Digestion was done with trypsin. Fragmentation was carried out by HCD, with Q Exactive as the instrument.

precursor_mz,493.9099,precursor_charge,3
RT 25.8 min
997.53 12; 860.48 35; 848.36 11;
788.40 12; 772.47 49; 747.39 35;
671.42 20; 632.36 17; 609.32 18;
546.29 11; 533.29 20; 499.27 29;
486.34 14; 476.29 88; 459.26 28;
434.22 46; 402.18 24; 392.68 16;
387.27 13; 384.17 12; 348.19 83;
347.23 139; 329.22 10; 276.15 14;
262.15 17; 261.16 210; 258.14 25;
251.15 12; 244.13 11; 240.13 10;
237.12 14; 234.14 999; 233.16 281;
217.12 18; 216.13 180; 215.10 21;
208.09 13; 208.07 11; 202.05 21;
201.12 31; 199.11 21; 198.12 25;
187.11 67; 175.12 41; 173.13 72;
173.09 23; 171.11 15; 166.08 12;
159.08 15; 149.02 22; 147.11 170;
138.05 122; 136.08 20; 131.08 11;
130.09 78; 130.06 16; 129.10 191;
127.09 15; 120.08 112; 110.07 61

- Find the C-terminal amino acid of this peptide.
  K = lysine.

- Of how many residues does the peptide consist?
  Number of residues: 13.

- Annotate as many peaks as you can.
  * 147.11 = y1
* 276.15 = y2
* 434.22 = y4
* 533.29 = y5
* 632.36 = y6
* 747.39 = y7
* 860.48 = y8
* 997.53 = y9
* 499.27 = y9^2
* 848.36 = b7
* 129.10 = y1-H2O
* 130.09 = y1-NH3
* 258.14 = y2-H2O
* 110.07 = imm. H
* 136.08 = imm. Y

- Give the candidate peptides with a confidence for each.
  AM[Oxidation]TYHLDVVSAEK
Estimated probability: 99%
Alternative assignments: none